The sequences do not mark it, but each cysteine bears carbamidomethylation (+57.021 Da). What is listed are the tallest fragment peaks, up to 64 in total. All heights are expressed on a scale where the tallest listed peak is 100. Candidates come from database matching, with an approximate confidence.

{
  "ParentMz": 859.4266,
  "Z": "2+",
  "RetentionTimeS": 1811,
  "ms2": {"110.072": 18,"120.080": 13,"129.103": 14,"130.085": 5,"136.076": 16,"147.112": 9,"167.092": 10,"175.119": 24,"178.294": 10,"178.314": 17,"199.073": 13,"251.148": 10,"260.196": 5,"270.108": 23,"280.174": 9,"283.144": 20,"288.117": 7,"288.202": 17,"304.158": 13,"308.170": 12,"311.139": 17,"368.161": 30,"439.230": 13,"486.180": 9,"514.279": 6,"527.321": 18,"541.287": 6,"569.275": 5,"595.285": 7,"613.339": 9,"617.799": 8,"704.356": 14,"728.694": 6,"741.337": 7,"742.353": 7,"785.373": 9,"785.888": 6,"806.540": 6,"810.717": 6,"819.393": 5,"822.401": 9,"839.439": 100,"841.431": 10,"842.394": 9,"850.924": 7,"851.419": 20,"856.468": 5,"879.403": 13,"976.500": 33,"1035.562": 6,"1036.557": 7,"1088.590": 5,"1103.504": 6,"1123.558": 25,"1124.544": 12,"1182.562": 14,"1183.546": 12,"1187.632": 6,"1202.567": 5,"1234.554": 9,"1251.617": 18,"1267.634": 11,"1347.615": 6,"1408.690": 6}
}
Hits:
1. FYGVQFHPEVTHTR [confident, 99%]
Monoisotopic mass: 1716.8372 Da | Error: +0.8 ppm | Matched intensity: 53% | Neutral mass: 1716.839 Da
Ions assigned:
immonium H: 110.07
immonium F: 120.08
immonium Y: 136.08
y1+: 175.12
a2+: 283.14
b2+: 311.14
b3+: 368.16
int. VTHT: 439.23
y4+: 514.28
b5+: 595.29
y5+: 613.34
y10-NH3++: 617.80
y12++: 704.36
b6+: 742.35
y13++: 785.89
y7-NH3+: 822.40
y7+: 839.44
precursor-NH3++: 850.92
a7+: 851.42
b7+: 879.40
y8+: 976.50
y9+: 1123.56
y10+: 1251.62

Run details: Proteins were subjected to digestion with trypsin. Recorded with HCD fragmentation (instrument: Orbitrap Fusion Lumos).